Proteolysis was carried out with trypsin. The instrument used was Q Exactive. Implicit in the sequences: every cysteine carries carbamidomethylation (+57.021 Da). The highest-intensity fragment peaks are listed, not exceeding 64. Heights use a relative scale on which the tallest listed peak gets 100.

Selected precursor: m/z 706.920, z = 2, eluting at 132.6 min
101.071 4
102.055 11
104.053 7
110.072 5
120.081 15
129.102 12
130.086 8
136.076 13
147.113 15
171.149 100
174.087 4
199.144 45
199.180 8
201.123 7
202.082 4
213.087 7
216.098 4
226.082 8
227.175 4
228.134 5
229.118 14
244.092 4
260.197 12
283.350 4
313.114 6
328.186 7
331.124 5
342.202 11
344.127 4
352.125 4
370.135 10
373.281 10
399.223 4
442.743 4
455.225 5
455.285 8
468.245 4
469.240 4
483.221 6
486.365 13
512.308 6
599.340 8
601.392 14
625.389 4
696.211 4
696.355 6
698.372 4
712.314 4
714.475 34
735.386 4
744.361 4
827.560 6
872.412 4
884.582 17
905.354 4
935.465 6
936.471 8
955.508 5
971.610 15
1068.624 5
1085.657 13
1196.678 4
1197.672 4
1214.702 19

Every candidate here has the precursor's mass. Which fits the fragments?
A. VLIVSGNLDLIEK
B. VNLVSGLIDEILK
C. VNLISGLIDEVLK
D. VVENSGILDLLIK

D
Matched b and y ions stand at 1 for A, 3 for B, 2 for C and 13 for D.

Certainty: 99%
Peak assignments:
ion	m/z
y1	147.113
y2	260.197
y3	373.281
y4	486.365
y5	601.392
y6	714.475
y7	827.560
y8	884.582
y9	971.610
y10	1085.657
y11	1214.702
b2	199.144
b3	328.186
y1-H2O	129.102
y1-NH3	130.086
y10-NH3	1068.624
y11-H2O	1196.678
y11-NH3	1197.672
y11-NH3 2+	599.340
a2	171.149
internal-NS-CO	174.087
internal-IL-CO	199.180
internal-VE-CO	201.123
internal-NS	202.082
internal-EN-CO	216.098
internal-EN-H2O	226.082
internal-IL	227.175
internal-VE	229.118
internal-EN	244.092
internal-ENS-H2O	313.114
internal-ENS	331.124
internal-ILD	342.202
internal-GILD	399.223
internal-ILDL	455.285
immonium E	102.055